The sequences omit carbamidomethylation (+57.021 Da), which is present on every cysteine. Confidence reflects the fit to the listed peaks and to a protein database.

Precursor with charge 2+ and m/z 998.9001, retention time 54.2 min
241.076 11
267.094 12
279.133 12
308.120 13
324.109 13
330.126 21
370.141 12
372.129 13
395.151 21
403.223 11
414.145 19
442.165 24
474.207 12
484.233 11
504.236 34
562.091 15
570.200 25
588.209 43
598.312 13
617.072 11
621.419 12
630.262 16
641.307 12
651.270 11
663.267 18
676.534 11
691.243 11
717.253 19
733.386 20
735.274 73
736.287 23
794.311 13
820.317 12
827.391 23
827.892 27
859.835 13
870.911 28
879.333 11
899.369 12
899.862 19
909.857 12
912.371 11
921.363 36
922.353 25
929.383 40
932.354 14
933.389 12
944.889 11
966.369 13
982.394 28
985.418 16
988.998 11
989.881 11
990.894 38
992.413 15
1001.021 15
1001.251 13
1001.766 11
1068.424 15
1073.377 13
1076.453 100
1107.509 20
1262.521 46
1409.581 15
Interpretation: EAEEEFWFCQHPQPY 0.99
PTMs: only the fixed ones | Elemental formula: C92H117N21O28S | Theoretical neutral mass: 1995.8098 Da | Share of listed intensity explained: 44% | Backbone bonds with an ion: 8 of 14 | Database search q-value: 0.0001 | Measured neutral mass: 1995.786 Da
Ions assigned: 279.133 -> y2 +PY, 504.236 -> y4 +PQ, 641.307 -> y5 +H, 929.383 -> y7 +CQ, 1076.453 -> y8 +F, 1262.521 -> y9 +W, 1409.581 -> y10 +F, 330.126 -> b3 +EAE, 588.209 -> b5 +EE, 735.274 -> b6 +F, 921.363 -> b7 +W, 1068.424 -> b8 +F, 859.835 -> b13^2, 912.371 -> y7-17, 570.200 -> b5-18, 717.253 -> b6-18, 899.369 -> b14-18^2, 899.862 -> b14-17^2, 989.881 -> parent-18^2

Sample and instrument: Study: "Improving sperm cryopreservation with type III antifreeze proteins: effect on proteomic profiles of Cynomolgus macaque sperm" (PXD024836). Recorded for this sample: organism: Macaca fascicularis; material: sperm. Enzyme used for proteolysis: trypsin. What were the spectra measured on? timsTOF Pro.